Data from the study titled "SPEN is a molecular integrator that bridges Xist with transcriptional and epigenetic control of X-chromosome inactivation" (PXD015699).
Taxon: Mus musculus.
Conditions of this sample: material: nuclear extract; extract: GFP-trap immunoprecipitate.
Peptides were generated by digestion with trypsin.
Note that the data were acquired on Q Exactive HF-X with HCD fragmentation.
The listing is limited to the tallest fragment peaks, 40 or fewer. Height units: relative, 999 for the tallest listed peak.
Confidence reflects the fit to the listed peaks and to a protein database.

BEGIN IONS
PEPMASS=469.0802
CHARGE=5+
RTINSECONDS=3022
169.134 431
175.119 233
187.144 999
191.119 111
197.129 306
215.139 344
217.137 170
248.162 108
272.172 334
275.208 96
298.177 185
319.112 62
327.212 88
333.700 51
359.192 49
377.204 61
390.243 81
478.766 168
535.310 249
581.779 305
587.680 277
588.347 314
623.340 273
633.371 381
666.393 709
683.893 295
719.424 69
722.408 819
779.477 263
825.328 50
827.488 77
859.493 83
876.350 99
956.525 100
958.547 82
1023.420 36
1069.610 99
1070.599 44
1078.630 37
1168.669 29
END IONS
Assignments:
175.119 → y1
272.172 → y2
827.488 → y7
956.525 → y8
478.766 → y8++
1069.610 → y9
535.310 → y9++
1168.669 → y10
633.371 → y11++
683.893 → y12++
327.212 → b3
666.393 → b6
333.700 → b6++
779.477 → b7
390.243 → b7++
859.493 → b8-NH3
298.177 → internal PVT
Ranking:
1. GLRPLELPVTPVIEQGNKKPR, secure
Formula: C105H181N31O29; Calculated monoisotopic mass: 2340.3641 Da; Explained intensity: 40%; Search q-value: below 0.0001